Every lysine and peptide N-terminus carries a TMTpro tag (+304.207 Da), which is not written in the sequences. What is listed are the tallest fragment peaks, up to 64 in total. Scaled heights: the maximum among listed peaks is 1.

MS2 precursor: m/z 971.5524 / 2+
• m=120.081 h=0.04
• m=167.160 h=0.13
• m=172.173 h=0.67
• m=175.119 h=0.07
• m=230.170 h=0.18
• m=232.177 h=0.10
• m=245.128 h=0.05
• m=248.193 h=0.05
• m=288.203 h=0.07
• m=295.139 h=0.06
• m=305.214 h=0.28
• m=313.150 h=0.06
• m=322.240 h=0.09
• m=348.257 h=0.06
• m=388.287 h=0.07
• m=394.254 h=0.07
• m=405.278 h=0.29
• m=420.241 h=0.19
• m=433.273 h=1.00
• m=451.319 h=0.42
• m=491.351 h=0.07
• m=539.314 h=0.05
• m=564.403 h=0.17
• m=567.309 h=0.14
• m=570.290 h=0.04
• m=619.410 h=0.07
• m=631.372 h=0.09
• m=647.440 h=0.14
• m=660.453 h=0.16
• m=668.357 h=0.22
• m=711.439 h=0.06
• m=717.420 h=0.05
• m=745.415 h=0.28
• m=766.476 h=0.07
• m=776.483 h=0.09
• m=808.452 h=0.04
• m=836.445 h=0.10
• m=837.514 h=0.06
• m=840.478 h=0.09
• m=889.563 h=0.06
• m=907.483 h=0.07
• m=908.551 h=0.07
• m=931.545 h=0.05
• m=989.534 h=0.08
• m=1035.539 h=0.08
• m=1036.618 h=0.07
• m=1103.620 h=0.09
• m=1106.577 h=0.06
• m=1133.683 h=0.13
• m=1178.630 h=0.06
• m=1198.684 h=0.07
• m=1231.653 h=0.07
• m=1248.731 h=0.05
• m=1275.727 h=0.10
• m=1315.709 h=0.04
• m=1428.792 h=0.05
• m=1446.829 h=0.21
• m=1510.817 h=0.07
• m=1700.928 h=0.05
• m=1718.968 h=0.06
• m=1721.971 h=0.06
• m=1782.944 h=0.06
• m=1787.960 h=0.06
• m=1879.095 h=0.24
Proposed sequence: QPTNPFLEM[+15.9949]IK
Confidence in the match: 99%
Precursor error: +0.6 ppm
Explained intensity: 44%
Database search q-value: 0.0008
Protein's organism: Mus musculus
Precursor neutral mass: 1941.090 Da
Assignments: 120.08 = immonium F; 295.14 = PTN-H2O internal; 305.21 = whole tag; 313.15 = PTN internal; 405.28 = a1; 433.27 = b1; 451.32 = y1; 564.40 = y2; 631.37 = b3; 647.44 = y3-CH4SO; 711.44 = y3; 717.42 = a4; 745.42 = b4; 776.48 = y4-CH4SO; 840.48 = y4; 889.56 = y5-CH4SO; 989.53 = b6; 1133.68 = y7-CH4SO; 1231.65 = b8

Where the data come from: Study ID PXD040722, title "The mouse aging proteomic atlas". In terms of species, the sample is from Mus musculus. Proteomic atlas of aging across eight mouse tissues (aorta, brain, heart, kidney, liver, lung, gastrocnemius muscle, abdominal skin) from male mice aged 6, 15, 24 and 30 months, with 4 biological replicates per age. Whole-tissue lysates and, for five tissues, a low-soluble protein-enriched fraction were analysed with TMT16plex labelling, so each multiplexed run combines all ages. Enzymatic digestion was performed using trypsin. Instrument used: Orbitrap Fusion Lumos.